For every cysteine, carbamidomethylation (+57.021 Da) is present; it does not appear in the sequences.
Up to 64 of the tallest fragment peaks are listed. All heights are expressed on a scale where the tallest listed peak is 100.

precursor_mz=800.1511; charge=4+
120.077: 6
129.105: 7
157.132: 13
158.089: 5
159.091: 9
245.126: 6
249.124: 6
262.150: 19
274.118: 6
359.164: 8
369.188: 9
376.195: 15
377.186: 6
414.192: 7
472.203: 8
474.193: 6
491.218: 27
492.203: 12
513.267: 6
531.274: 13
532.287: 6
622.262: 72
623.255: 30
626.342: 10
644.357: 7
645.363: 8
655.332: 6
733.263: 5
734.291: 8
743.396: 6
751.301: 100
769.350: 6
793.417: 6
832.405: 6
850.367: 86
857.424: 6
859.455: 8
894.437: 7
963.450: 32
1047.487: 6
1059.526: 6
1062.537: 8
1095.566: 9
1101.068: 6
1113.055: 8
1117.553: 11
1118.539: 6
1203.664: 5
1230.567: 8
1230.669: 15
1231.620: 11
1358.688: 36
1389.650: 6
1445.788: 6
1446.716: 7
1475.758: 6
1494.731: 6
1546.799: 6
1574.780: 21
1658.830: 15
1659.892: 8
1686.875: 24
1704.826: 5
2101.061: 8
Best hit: TDVIELYPSSAELKSVSGVLQVMEMDGSGR (confidence 60%)
What each peak is: y_4-NH3 at 359.164, y_4 at 376.195, int(PSSAE) at 472.203, y_5-NH3 at 474.193, y_5 at 491.218, y_6 at 622.262, y_7 at 751.301, b_14 at 1546.799

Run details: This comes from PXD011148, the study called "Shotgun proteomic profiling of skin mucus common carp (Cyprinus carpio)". The sample under study is from Cyprinus carpio. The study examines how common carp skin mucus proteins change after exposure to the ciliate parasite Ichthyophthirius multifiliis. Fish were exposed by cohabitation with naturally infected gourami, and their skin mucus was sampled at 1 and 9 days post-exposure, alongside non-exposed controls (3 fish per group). Sample details: material: skin mucus; treatment: Ichthyophthirius multifiliis exposure by cohabitation; time: 1 day post-exposure; group: exposed 1 day. Protease used: trypsin. Instrument = TripleTOF 5600.